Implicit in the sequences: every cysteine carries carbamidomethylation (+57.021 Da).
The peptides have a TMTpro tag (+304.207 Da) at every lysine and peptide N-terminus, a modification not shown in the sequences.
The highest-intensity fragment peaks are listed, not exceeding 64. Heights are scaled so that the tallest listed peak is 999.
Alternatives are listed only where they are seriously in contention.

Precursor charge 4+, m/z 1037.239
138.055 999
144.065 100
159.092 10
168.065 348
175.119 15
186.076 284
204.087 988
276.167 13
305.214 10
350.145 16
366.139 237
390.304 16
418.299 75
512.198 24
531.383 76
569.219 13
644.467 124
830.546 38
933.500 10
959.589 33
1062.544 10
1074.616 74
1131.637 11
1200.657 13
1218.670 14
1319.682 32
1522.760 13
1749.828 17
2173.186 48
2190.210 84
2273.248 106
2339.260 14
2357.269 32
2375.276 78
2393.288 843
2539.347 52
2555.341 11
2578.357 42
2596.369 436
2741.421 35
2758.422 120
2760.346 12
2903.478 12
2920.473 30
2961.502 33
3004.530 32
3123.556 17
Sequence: ILIWEDGSLEINNITR, glycosylated (about 1956 Da of glycan, composition uncertain) (highly likely, 90%)
Measured neutral mass: 4144.927 Da
Matched peaks: y1 = 175.12 | y2 = 276.17 | b1 = 418.30 | b2 = 531.38 | b3 = 644.47 | b4 = 830.55 | b5 = 959.59 | b6 = 1074.62 | b7 = 1131.64 | b8 = 1218.67 | b8-H2O = 1200.66 | a1 = 390.30 | oxonium HexNAc fragment = 138.06 | oxonium HexNAc fragment = 144.07 | oxonium HexNAc-2H2O = 168.07 | oxonium HexNAc-H2O = 186.08 | oxonium HexNAc = 204.09 | oxonium HexHexNAc = 366.14 | oxonium HexHexNAcFuc = 512.20 | Y0 = 2190.21 | Y1 = 2393.29 | Y1+Fuc = 2539.35 | Y2 = 2596.37 | Y3 = 2758.42 | Y4 = 2920.47 | W immonium = 159.09 | whole tag = 305.21

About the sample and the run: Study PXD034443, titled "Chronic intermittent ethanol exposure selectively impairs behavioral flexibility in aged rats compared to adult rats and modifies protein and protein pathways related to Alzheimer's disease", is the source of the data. The sample analysed here came from Rattus norvegicus. Sample conditions: material: hippocampus; time: aged (70 weeks old at start); tmt mix: ethanol gavage and water gavage rats; fraction: 3. Cleavage enzyme: trypsin. Spectra were acquired on Q Exactive HF.